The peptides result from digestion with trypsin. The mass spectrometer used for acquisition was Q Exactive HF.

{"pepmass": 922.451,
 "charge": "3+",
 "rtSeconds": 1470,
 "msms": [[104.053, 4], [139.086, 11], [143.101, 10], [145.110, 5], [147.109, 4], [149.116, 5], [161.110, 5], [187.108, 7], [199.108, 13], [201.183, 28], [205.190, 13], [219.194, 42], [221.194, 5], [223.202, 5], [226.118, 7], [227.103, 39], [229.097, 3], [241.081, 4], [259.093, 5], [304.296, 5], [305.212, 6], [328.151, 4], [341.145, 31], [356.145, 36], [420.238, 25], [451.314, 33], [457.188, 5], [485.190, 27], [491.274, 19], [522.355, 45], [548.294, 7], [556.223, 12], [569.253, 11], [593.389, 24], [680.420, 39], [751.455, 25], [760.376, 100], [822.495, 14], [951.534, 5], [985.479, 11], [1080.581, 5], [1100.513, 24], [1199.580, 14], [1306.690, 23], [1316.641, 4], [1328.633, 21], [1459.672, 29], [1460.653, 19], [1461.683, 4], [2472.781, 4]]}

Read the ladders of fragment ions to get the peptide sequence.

From precursor m/z 922.451 and charge 3+, the neutral mass comes to 2764.331 Da.

Stepping through the y ions from the C-terminus, beginning from water plus a proton (19.018):
y1 451.314: +432.296 = K(+304.21)
y2 522.355: +71.041 = A
y3 593.389: +71.034 = A
y4 680.420: +87.031 = S
y5 751.455: +71.035 = A
y6 822.495: +71.040 = A
y7 951.534: +129.039 = E
y8 1080.581: +129.047 = E
y10 1306.690: +226.109 = a gap that could be E + P
The last y ion falls 1458.65 short of MH+, which corresponds to a stretch that the mass alone does not identify

Reading the b ions from the N-terminus, with a proton (1.007) as the start:
b1 420.238: +419.231 = D with the terminal +304.21
b2 491.274: +71.036 = A
b3 548.294: +57.020 = G
b5 760.376: +212.082 = a gap that could be D + P
b7 985.479: +225.103 = a gap that could be P + Q
b8 1100.513: +115.034 = D
b9 1199.580: +99.067 = V
b10 1328.633: +129.053 = E
b11 1459.672: +131.039 = M

Result: [iTRAQ8plex]-DAG[gap 212.082][gap 225.103]DVEM[gap 226.109]EEAASAAK[iTRAQ8plex], incomplete where a mass is shown.

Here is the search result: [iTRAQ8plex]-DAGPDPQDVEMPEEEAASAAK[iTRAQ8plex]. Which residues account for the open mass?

212.082 = PD (calculated 212.080)
225.103 = PQ (calculated 225.111)
226.109 = PE (calculated 226.095)
Peptide mass: 2764.332 Da (calculated).

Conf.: 0.99
Fragment matches:
- 451.31: y1
- 522.36: y2
- 593.39: y3
- 680.42: y4
- 751.46: y5
- 822.50: y6
- 951.53: y7
- 1080.58: y8
- 1306.69: y10
- 420.24: b1
- 491.27: b2
- 548.29: b3
- 760.38: b5
- 985.48: b7
- 1100.51: b8
- 1199.58: b9
- 1328.63: b10
- 1459.67: b11
- 199.11: int. PE-CO
- 226.12: int. PQ
- 227.10: int. PE
- 241.08: int. EE-H2O
- 259.09: int. EE
- 341.15: int. DPQ
- 356.15: int. PEE
- 485.19: int. PEEE
- 556.22: int. PEEEA
- 569.25: int. PQDVE
- 104.05: imm. M
- 305.21: tag ion